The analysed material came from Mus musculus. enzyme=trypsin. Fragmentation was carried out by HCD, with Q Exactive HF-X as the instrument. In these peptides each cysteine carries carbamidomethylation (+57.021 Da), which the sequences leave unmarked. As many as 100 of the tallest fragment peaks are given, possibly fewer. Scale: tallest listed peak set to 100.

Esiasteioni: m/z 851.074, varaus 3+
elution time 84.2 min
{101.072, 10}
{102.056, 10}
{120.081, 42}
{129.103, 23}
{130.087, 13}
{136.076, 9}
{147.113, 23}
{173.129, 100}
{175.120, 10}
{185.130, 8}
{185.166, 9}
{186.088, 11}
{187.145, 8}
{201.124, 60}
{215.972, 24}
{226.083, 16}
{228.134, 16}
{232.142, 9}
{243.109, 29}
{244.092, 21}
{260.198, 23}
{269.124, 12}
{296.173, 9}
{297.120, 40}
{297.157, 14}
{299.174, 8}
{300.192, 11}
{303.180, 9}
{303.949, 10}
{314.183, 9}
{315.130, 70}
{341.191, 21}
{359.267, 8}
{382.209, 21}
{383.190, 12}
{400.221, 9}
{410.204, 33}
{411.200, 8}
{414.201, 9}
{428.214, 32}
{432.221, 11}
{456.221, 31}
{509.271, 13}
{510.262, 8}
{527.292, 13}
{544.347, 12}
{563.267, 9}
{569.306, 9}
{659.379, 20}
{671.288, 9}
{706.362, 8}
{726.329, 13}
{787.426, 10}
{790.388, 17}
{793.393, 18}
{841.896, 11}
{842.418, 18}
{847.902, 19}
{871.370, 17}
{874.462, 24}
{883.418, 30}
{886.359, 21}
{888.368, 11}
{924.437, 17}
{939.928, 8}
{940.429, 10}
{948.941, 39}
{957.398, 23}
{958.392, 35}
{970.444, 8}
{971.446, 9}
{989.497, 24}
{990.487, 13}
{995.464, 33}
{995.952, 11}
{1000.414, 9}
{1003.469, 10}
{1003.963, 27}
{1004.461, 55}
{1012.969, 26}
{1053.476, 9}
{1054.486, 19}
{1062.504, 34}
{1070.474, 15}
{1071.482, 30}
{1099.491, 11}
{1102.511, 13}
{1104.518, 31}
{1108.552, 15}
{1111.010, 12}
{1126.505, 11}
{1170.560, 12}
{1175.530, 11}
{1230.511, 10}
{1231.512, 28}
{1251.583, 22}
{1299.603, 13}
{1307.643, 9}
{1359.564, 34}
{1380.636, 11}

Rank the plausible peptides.
ENALVQMADGSQAQLAMSHLN[+0.9840]GHK [near certain, 99%]

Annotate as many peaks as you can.
ion	m/z
imm. Q	101.072
a1	102.056
y1-18	129.103
y1-17	130.087
y1	147.113
b2-18	226.083
b2	244.092
b3-18	297.120
NAL internal	299.174
b3	315.130
y3	341.191
a4	400.221
b4-18	410.204
b4	428.214
y4	456.221
b5-18	509.271
b5-17	510.262
y5	569.306
y6	706.362
y15^2+	790.388
y7	793.393
y16^2+	847.902
y17^2+	883.418
y8	924.437
y18-18^2+	939.928
y18-17^2+	940.429
y18^2+	948.941
y9	995.464
y19-18^2+	1003.963
y19-17^2+	1004.461
y19^2+	1012.969
y20^2+	1062.504
y10	1108.552
y12	1307.643

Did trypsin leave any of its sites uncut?
Count: 0.

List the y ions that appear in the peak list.
y1, y3, y4, y5, y6, y7, y8, y9, y10, y12, y15, y16, y17, y18, y19 and y20.

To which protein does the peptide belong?
Polypyrimidine tract-binding protein 1 (Ptbp1, P17225), residues 399 to 422.